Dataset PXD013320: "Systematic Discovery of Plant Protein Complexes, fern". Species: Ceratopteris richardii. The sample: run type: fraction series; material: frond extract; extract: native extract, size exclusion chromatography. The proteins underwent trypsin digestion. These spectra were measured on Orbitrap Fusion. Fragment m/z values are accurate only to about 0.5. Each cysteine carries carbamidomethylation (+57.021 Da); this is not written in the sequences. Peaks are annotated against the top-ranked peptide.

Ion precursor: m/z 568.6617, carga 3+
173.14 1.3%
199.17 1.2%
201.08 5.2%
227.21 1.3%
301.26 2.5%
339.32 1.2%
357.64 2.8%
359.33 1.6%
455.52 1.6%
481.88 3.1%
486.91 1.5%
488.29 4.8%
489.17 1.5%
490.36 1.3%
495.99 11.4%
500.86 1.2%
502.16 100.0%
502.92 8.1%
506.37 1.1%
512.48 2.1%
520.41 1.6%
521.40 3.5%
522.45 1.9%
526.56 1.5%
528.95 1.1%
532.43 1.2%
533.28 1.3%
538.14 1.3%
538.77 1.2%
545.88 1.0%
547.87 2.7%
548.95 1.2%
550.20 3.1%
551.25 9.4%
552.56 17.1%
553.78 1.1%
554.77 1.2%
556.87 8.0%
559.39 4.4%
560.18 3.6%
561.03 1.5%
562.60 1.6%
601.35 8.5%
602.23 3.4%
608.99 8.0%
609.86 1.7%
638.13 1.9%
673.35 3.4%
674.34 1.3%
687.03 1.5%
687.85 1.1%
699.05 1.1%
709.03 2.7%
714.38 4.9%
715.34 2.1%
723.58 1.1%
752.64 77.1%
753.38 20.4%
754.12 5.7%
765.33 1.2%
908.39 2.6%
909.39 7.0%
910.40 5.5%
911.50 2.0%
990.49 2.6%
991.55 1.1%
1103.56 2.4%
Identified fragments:
ion	m/z
y4	488.29
y5 +L	601.35
y5^2	301.26
y6 +I	714.38
y6^2	357.64
y13^2	752.64
y13^3	502.16
b2 +AE	201.08
b9	990.49
b9^2	495.99
b10 +I	1103.56
b10^2	552.56
b11^2 +L	608.99
b12^2 +E	673.35
b13^2 +A	709.03
y4 iso1	489.17
y5 iso1	602.23
y6 iso1	715.34
b9 iso1	991.55
Best match: AEPELLHSLILEAIR - confident, 99%
PTMs: none | Error: +0.9 ppm | Explained intensity: 66% | Cleavages seen: 6 of 14 | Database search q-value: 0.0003 | Taxon: Ceratopteris richardii | Measured neutral mass: 1702.963 Da | Order not shown by the fragments: A1-E2, P3-L9, I14-R15